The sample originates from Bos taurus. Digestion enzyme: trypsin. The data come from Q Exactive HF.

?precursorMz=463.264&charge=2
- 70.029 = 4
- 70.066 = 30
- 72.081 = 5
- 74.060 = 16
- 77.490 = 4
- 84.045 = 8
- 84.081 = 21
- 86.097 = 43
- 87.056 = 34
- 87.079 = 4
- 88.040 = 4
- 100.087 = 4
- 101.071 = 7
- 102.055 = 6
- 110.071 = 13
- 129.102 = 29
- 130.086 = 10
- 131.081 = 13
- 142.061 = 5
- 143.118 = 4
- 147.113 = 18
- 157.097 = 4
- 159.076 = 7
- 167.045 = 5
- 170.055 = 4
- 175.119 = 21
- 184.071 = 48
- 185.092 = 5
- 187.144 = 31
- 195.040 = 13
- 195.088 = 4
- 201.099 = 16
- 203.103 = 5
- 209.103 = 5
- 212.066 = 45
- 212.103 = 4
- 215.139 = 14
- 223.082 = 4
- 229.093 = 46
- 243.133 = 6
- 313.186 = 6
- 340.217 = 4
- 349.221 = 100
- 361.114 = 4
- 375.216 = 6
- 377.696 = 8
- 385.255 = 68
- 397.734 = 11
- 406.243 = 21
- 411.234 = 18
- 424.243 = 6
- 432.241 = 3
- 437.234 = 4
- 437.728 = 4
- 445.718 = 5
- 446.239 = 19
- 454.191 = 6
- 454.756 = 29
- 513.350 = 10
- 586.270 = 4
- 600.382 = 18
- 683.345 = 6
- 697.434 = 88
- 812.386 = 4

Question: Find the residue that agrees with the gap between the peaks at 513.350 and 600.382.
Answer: That is a gap of 87.032, so it matches serine (S) (residue mass 87.032).

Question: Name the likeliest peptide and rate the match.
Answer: NNPSKPLR
Reliability: very strong, 99%

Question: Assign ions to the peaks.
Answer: {"y6^2": 349.221, "y6": 697.434, "y3": 385.255, "b2": 229.093, "b2-17": 212.066, "L/I immonium": 86.097, "a1": 87.056, "P immonium": 70.066, "y7^2": 406.243, "K-17 immonium": 84.081, "y1": 175.119, "y5": 600.382, "a2": 201.099, "y4": 513.350, "PSK internal": 313.186, "PS internal": 185.092, "y6-18^2": 340.217, "NP internal": 212.103, "PS-28 internal": 157.097}

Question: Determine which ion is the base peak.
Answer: The ion y6^2 accounts for m/z 349.221: the last 6 residues (PSKPLR), charge 2+.

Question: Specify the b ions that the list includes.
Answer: b2.

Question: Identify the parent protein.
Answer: WD repeat-containing protein 1 (WDR1, Q2KJH4), residues 307 to 314.

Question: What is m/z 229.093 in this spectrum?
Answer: m/z 229.093 represents b2, namely the first 2 residues (NN), charge 1+.